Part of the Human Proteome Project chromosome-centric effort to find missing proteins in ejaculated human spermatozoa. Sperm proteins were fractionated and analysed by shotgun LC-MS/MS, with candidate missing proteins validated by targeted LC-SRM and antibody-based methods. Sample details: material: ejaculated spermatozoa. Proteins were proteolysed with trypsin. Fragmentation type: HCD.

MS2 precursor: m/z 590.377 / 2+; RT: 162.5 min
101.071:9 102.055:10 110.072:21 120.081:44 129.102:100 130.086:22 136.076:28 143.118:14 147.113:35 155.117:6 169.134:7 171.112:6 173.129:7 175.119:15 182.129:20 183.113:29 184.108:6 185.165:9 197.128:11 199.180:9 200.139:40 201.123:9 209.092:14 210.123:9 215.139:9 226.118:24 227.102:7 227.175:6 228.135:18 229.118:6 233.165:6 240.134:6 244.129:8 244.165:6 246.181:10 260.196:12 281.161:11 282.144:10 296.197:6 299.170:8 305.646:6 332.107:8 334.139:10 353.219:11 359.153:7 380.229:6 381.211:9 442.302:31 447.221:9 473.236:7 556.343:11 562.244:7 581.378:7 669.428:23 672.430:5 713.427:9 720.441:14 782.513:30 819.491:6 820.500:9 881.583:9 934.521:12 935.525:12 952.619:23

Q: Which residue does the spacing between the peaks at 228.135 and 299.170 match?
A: Taking the difference yields 71.035, in agreement with alanine (A), residue mass 71.037.

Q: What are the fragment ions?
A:
* 147.113 = y1 +K
* 246.181 = y2 +V
* 442.302 = y4 +PV
* 556.343 = y5 +N
* 669.428 = y6 +L
* 782.513 = y7 +I
* 881.583 = y8 +V
* 952.619 = y9 +A
* 228.135 = b2 +QV
* 299.170 = b3 +A
* 129.102 = y1-H2O
* 130.086 = y1-NH3
* 210.123 = b2-H2O
* 281.161 = b3-H2O
* 282.144 = b3-NH3
* 380.229 = b4-H2O
* 381.211 = b4-NH3
* 720.441 = b7-H2O
* 101.071 = a1
* 200.139 = a2
* 296.197 = int PVV

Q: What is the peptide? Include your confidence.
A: QVAVILNPVVK
Probability: 0.99

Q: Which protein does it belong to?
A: Tetratricopeptide repeat protein 21A (TTC21A, Q8NDW8), residues 486 to 496.

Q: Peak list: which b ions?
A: b2 and b3.

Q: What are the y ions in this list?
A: y1, y2, y4, y5, y6, y7, y8 and y9.